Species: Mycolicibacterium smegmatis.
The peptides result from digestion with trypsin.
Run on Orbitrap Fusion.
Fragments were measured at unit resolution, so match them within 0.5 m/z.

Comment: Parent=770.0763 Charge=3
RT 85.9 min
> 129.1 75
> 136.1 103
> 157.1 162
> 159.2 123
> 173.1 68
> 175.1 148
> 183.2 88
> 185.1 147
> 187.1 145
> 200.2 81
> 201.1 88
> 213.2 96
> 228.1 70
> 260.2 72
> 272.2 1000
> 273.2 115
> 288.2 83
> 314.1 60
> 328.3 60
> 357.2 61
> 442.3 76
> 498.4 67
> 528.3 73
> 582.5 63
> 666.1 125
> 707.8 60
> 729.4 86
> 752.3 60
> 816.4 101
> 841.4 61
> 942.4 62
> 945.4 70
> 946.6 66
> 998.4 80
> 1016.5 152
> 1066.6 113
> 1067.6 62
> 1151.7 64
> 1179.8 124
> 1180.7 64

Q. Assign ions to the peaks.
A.
y2 272.2
a2 or y1-18 157.1
y9 1016.5
y1 175.1
b2 185.1
b11 1179.8
b10 1066.6
y7 816.4
y6 729.4
y9-18 998.4
a5 528.3
y8 945.4
b11 13C 1180.7
b3 314.1

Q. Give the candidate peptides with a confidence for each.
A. LAEELGRPLSLIAESDLNDPR
Estimated confidence: 99%

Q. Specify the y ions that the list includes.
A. y1, y2, y6, y7, y8 and y9.

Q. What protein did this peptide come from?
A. Malto-oligosyltrehalose trehalohydrolase (treZ, I7G8P5), residues 268 to 288.

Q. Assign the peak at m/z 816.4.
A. At m/z 816.4: y7, corresponding to the last 7 residues (SDLNDPR), charge 1+.